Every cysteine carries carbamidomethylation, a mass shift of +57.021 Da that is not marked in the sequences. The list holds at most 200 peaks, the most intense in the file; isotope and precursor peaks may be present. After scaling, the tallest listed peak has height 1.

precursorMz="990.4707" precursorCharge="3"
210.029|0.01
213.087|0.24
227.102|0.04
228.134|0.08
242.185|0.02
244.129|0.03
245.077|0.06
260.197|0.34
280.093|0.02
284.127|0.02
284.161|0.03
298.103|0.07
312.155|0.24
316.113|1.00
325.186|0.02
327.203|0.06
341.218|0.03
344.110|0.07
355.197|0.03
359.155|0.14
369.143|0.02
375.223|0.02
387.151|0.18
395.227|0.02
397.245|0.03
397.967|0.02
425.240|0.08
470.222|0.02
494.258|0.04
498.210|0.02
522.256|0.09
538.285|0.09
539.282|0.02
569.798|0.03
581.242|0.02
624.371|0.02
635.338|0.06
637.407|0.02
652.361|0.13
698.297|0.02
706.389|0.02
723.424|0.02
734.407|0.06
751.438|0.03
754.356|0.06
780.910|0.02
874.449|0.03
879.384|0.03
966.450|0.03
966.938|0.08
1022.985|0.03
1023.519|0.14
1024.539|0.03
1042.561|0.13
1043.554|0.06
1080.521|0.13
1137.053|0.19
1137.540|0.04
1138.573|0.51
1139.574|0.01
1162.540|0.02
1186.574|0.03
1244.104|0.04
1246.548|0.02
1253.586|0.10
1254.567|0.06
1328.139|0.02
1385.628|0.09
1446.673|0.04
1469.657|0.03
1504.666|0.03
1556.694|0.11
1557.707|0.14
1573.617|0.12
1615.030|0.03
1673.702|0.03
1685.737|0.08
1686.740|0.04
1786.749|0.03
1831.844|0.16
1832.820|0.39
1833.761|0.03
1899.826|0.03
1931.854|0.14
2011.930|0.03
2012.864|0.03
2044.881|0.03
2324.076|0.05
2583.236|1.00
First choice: AEDAPDVLNLVFESSEN(deam)DRISEYDLK - 98%
Mods: deamidation on N17; Chemical formula: C128H197N31O50; Theoretical neutral mass: 2968.3826 Da; Share of listed intensity explained: 70%; Bonds covered: 15 of 25; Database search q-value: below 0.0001; Neutral mass: 2968.390 Da; Residues whose order the peaks leave open: A1-D3, P5-V7, L8-N9, S15-E16, D18-I20, S21-E22, L25-K26
Fragment annotation: y2 at 260.197; y3 at 375.223; y4 at 538.285; y6 at 754.356; y9 at 1138.573; y9++ at 569.798; y10 at 1253.586; y12 at 1469.657; y13 at 1556.694; y14 at 1685.737; y15 at 1832.820; y16 at 1931.854; y16++ at 966.450; y17++ at 1022.985; y22 at 2583.236; b3 at 316.113; b4 at 387.151; b7 at 698.297; b17 at 1831.844; y2-H2O at 242.185; b3-H2O at 298.103; b4-H2O at 369.143; a4 at 359.155; internal PD at 213.087; internal LN at 228.134; internal ED at 245.077; internal PDV at 312.155; internal VLN at 327.203; internal LNL at 341.218; internal PDVL at 425.240; internal PDVLN at 539.282; internal PDVLNL at 652.361; y9 iso1 at 1139.574; y13 iso1 at 1557.707; y14 iso1 at 1686.740

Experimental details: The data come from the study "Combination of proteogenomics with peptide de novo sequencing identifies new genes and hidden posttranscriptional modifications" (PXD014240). The origin of the sample is Sordaria macrospora. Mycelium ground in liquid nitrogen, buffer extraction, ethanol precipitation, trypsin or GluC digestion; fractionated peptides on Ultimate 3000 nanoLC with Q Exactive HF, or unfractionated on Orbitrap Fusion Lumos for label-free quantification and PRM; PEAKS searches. The sample: strain: R19027 (wild type); genotype: wild type; genome: PRJNA391581; material: mycelium; time: 7 days; medium: BMM liquid medium; method: trypsin digestion, pH 8. Proteins were proteolysed with trypsin.